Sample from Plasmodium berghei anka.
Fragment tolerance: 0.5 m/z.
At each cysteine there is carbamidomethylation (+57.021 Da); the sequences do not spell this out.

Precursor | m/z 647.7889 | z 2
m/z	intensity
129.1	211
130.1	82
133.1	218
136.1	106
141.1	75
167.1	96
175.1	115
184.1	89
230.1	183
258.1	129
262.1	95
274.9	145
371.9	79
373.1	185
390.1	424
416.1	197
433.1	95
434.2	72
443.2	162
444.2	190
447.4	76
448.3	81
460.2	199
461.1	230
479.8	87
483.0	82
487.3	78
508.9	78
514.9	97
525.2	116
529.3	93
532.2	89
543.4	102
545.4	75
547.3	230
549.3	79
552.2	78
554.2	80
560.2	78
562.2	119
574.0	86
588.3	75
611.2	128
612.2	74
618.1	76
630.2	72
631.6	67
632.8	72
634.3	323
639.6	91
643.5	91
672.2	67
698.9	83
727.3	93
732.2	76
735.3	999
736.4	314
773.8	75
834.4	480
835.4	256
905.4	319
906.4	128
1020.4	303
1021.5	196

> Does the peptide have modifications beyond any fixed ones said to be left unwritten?
Nope.

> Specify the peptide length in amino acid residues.
12 amino acid residues.

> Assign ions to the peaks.
175.1: y1 +R | 460.2: y4 +PST | 547.3: y5 +S | 634.3: y6 +S | 735.3: y7 +T | 834.4: y8 +V | 905.4: y9 +A | 1020.4: y10 +D | 274.9: b2 +CN | 390.1: b3 +D | 461.1: b4 +A | 560.2: b5 +V | 529.3: y5-H2O | 258.1: b2-NH3 | 371.9: b3-H2O | 373.1: b3-NH3 | 543.4: b5-NH3 | 133.1: a1 | 433.1: a4 | 532.2: a5 | 443.2: b4-H2O or y4-NH3 | 444.2: b4-NH3 or y9-H2O++ | 736.4: y7 13C | 906.4: y9 13C | 1021.5: y10 13C

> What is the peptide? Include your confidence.
CNDAVTSSPSTR (very high, 98%)

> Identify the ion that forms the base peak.
Ion: y7. m/z: 735.3. Corresponds to the last 7 residues (TSSPSTR), charge 1+.